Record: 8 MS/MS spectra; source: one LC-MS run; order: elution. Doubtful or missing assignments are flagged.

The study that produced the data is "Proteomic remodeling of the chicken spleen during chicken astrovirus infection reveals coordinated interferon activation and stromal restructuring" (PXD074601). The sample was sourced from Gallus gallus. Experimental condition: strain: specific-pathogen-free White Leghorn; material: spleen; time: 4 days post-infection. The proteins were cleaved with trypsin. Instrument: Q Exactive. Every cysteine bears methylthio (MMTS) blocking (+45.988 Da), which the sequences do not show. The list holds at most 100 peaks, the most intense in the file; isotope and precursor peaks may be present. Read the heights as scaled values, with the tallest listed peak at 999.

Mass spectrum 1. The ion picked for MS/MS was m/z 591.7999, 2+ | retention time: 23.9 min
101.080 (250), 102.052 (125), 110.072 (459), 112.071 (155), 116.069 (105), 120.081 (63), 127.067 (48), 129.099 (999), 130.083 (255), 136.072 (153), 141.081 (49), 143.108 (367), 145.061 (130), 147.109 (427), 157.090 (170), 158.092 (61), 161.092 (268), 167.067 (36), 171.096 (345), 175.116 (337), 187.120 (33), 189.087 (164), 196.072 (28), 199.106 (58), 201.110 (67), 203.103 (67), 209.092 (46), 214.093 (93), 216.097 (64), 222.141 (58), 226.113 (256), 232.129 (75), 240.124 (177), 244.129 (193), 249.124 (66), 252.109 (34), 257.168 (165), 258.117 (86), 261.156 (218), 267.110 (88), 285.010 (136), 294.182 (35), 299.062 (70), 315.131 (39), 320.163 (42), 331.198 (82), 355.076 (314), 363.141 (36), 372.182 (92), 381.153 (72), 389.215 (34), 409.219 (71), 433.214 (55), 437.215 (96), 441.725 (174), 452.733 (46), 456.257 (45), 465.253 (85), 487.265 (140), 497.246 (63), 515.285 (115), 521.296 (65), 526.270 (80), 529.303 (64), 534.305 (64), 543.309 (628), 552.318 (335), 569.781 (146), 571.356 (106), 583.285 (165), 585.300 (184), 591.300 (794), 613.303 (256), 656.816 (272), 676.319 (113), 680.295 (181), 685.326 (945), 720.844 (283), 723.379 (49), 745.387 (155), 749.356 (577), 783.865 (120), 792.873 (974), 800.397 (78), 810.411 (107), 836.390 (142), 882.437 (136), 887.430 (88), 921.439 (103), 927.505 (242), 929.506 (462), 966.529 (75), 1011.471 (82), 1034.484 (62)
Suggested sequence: GLEHNELQNK picked at isotope +1
Probability: 85%
Chemical formula: C49H80N16O18
Monoisotopic mass: 1180.5836 Da
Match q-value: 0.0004
Protein's organism: Gallus gallus
Ion assignments: 110.072 immonium H | 244.129 y2-NH3 | 261.156 y2 | 372.182 y3-NH3 | 389.215 y3 | 409.219 a4 | 433.214 y7-NH3++ | 437.215 b4 | 441.725 y7++ | 497.246 y8-H2O++ | 591.300 precursor++ | 680.295 b6 | 745.387 y6 | 882.437 y7 | 921.439 b8 | 1011.471 y8

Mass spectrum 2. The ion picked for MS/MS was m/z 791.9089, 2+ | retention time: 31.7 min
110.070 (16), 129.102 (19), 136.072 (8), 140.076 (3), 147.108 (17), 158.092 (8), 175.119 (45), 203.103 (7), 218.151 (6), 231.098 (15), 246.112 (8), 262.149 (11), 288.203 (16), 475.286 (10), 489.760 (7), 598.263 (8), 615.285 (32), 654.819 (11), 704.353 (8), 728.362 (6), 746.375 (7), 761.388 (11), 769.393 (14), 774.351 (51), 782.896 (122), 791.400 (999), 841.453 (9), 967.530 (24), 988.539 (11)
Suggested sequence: RTQNDIIHSENVR picked at isotope +1
Probability: 99%
Chemical formula: C64H108N24O23
Monoisotopic mass: 1580.8019 Da
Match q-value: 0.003
Protein's organism: Gallus gallus
Ion assignments: 110.070 immonium H | 158.092 y1-NH3 | 175.119 y1 | 489.760 b8++ | 598.263 b5-NH3 | 615.285 b5 | 654.819 b11++ | 704.353 b12++ | 782.896 precursor-NH3++ | 841.453 b7 | 967.530 y8

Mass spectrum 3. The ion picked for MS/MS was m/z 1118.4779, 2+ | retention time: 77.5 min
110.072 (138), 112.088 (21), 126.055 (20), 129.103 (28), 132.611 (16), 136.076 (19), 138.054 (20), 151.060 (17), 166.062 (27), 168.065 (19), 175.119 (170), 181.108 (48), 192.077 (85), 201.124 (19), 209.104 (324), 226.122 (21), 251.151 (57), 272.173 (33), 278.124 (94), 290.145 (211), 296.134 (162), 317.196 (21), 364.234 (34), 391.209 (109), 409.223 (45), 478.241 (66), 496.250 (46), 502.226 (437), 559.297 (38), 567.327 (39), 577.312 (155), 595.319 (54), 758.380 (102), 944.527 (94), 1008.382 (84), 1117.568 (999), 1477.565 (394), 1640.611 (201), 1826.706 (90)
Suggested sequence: AHSISVYPQEDFDEDPDDR picked at isotope +1
Probability: 99%
Chemical formula: C95H135N25O38
Monoisotopic mass: 2233.9400 Da
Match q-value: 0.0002
Protein's organism: Gallus gallus
Ion assignments: 110.072 immonium H | 112.088 immonium R-NH3 | 136.076 immonium Y | 175.119 y1 | 181.108 a2 | 201.124 int. SI | 209.104 b2 | 278.124 b3-H2O | 290.145 y2 | 296.134 b3 | 391.209 b4-H2O | 409.223 b4 | 478.241 b5-H2O | 496.250 b5 | 502.226 y4 | 567.327 a6 | 577.312 b6-H2O | 595.319 b6 | 758.380 b7 | 1008.382 y8 | 1477.565 y12 | 1640.611 y13 | 1826.706 y15

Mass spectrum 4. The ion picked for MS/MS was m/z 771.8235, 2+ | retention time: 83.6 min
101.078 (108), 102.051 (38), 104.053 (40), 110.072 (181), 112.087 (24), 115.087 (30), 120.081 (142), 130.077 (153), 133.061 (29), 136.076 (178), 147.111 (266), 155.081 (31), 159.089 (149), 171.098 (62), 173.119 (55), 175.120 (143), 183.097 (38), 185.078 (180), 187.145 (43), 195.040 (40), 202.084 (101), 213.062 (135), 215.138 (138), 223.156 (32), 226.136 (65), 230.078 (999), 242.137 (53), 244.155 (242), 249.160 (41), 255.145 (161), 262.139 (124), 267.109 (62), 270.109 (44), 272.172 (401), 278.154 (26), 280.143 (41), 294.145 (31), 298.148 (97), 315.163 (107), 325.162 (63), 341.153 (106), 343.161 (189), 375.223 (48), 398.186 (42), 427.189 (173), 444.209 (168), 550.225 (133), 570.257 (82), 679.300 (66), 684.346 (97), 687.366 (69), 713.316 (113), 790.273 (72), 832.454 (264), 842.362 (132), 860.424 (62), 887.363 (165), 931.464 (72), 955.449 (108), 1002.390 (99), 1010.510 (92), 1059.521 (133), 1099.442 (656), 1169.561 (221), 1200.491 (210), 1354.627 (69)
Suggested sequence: NN(+0.98)ITPDGMEEMYK
Probability: 65%
Alternatives: N(+0.98)NITPDGMEEMYK, 30%
Localization is not certain.
Protein's organism: Gallus gallus
Ion assignments (top candidate): 104.053 immonium M | 136.076 immonium Y | 147.111 y1 | 187.145 int. IT-CO | 202.084 a2 | 215.138 int. IT | 230.078 b2 | 270.109 int. PDG | 315.163 a3 | 343.161 b3 | 444.209 b4 | 550.225 y9++ | 570.257 y4 | 713.316 b7 | 887.363 y7 | 1002.390 y8 | 1099.442 y9 | 1200.491 y10

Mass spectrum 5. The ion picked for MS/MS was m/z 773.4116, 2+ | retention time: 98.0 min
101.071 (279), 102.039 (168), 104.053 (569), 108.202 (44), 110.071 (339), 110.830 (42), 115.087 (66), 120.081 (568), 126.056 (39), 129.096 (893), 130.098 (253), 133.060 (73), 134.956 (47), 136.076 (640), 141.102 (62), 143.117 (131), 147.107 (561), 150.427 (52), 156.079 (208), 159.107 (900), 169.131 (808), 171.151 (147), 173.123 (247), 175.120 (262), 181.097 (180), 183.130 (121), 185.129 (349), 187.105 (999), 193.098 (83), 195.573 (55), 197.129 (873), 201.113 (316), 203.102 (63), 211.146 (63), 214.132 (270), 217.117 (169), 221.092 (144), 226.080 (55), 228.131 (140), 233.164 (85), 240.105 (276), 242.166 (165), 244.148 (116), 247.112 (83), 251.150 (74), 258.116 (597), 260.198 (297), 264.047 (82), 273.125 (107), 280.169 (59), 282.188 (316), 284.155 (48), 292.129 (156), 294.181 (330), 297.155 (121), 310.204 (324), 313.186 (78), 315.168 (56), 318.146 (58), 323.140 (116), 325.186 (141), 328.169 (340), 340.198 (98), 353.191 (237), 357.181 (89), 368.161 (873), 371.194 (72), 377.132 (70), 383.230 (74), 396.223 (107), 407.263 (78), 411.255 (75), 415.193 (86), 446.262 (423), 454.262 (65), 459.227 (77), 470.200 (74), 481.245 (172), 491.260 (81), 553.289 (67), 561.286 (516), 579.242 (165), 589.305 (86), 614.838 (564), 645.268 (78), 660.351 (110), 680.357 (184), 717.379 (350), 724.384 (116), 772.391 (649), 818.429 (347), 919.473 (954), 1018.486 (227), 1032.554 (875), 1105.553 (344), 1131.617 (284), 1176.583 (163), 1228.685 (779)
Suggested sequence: SVMPVITTGVN(+0.98)GELK
Probability: 99%
Chemical formula: C67H116N16O23S
Monoisotopic mass: 1544.8120 Da
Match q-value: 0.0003
Protein's organism: Gallus gallus
Ion assignments: 104.053 immonium M | 187.105 b2 | 260.198 y2 | 318.146 b3 | 328.169 int. VMP | 415.193 b4 | 446.262 y4 | 561.286 y5 | 614.838 y12++ | 660.351 y6 | 680.357 y13++ | 717.379 y7 | 818.429 y8 | 919.473 y9 | 1032.554 y10 | 1131.617 y11 | 1228.685 y12

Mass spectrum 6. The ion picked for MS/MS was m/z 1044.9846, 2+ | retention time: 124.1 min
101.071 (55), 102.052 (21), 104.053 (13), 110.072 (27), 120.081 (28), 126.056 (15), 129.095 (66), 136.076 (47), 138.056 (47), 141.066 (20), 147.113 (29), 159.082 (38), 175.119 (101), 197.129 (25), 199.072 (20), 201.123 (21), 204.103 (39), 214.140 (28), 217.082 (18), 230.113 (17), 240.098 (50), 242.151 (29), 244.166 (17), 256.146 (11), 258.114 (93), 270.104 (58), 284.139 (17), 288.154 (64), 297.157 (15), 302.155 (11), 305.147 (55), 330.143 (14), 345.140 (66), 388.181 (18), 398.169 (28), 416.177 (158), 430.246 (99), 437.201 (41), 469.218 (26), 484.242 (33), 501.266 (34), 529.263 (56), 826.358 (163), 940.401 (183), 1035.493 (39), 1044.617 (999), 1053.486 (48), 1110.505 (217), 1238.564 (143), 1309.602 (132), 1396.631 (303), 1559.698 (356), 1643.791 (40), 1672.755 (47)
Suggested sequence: ASEQIYSAQGINPYECLR picked at isotope +1
Probability: 99%
Chemical formula: C89H138N24O30S2
Monoisotopic mass: 2086.9452 Da
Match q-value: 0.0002
Protein's organism: Gallus gallus
Ion assignments: 101.071 immonium Q | 136.076 immonium Y | 141.066 b2-H2O | 175.119 y1 | 199.072 int. SE-H2O | 217.082 int. SE | 242.151 int. QI | 345.140 int. SEQ | 388.181 a4 | 398.169 b4-H2O | 416.177 b4 | 437.201 y3 | 501.266 a5 | 529.263 b5 | 826.358 y6 | 940.401 y7 | 1053.486 y8 | 1110.505 y9 | 1238.564 y10 | 1309.602 y11 | 1396.631 y12 | 1559.698 y13

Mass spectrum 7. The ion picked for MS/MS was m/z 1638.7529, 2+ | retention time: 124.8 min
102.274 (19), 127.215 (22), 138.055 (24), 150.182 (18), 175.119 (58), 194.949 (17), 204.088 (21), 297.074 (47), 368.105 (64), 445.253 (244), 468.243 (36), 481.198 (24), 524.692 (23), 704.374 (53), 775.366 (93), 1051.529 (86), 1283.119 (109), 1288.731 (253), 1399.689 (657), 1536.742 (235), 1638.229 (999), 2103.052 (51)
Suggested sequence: CFAIDDLGYEPEAVAVHPGGGSVAVGGTDGNVR picked at isotope +1
Probability: 90%
Chemical formula: C140H215N39O48S2
Monoisotopic mass: 3274.5023 Da
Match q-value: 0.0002
Protein's organism: Gallus gallus
Ion assignments: 175.119 y1 | 297.074 b2 | 368.105 b3 | 445.253 y4 | 468.243 int. PEAVA | 481.198 b4 | 775.366 y8 | 1283.119 y27++ | 1399.689 y16 | 1536.742 y17 | 2103.052 y23

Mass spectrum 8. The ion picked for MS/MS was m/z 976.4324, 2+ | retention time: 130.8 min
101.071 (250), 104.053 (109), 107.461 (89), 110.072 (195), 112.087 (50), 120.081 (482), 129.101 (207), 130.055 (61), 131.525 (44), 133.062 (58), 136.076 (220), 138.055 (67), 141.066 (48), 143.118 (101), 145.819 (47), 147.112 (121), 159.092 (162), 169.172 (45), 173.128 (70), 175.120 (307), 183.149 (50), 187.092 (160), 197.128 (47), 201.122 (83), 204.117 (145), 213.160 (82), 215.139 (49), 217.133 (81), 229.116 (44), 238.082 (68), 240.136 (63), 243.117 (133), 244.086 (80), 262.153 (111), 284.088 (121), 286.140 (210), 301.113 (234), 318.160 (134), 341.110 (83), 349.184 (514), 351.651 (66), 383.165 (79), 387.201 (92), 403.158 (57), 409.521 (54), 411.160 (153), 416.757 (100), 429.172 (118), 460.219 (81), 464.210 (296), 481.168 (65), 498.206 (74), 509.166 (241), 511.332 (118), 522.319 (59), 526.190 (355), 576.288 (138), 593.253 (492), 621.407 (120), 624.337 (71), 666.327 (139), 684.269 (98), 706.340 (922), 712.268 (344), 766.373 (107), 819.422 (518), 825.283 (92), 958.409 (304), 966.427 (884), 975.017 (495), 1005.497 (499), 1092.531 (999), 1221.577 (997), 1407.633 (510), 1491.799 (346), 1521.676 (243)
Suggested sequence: QGDQNWESWILEDSSR picked at isotope +2
Probability: 85%
Chemical formula: C83H120N24O31
Monoisotopic mass: 1948.8551 Da
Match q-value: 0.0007
Protein's organism: Gallus gallus
Ion assignments: 101.071 a1 | 112.087 immonium R-NH3 | 159.092 immonium W | 175.120 y1 | 262.153 y2 | 284.088 b3-NH3 | 301.113 b3 | 349.184 y3 | 387.201 int. SWI | 411.160 b4-H2O | 429.172 b4 | 464.210 y4 | 526.190 b5-NH3 | 593.253 y5 | 706.340 y6 | 712.268 b6-NH3 | 819.422 y7 | 966.427 precursor-H2O++ | 1005.497 y8 | 1092.531 y9 | 1221.577 y10 | 1407.633 y11 | 1521.676 y12